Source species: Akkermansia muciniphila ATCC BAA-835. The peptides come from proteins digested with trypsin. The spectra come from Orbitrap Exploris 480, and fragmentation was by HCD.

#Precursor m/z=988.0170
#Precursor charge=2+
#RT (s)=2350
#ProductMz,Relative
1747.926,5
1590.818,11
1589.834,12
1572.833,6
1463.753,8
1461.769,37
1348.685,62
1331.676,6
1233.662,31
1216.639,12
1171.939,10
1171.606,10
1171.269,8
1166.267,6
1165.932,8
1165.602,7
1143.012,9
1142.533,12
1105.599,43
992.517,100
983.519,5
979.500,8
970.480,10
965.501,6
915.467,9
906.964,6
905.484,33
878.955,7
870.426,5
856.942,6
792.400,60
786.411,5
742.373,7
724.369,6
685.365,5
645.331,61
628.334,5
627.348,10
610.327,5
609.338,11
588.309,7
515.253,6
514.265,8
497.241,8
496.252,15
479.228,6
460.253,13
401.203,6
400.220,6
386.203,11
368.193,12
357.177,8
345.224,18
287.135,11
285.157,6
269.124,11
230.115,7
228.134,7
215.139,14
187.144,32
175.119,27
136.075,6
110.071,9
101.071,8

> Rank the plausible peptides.
GAVGTQLDQLSLFGQDAVR (0.99)

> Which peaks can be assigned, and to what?
101.071 -> a(2), 175.119 -> y(1), 228.134 -> b(3), 230.115 -> int(TQ), 269.124 -> int(GTQ-H2O), 285.157 -> b(4), 287.135 -> int(GTQ), 345.224 -> y(3), 357.177 -> int(QLD), 368.193 -> b(5)-H2O, 386.203 -> b(5), 400.220 -> int(GTQL), 460.253 -> y(4), 496.252 -> b(6)-H2O, 514.265 -> b(6), 588.309 -> y(5), 609.338 -> b(7)-H2O, 627.348 -> b(7), 645.331 -> y(6), 724.369 -> b(8)-H2O, 742.373 -> b(8), 786.411 -> y(14)-H2O(2+), 792.400 -> y(7), 870.426 -> b(9), 905.484 -> y(8), 915.467 -> y(17)-NH3(2+), 965.501 -> b(10)-H2O, 979.500 -> p-NH3(2+), 983.519 -> b(10), 992.517 -> y(9), 1105.599 -> y(10), 1216.639 -> y(11)-NH3, 1233.662 -> y(11), 1348.685 -> y(12), 1461.769 -> y(13), 1589.834 -> y(14)

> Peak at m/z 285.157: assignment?
The ion at m/z 285.157 is b(4), corresponding to the first 4 residues (GAVG), charge 1+.

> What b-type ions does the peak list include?
b3, b4, b5, b6, b7, b8, b9 and b10.

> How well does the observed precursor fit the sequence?
The expected m/z is 988.0158, making the error +1.2 ppm.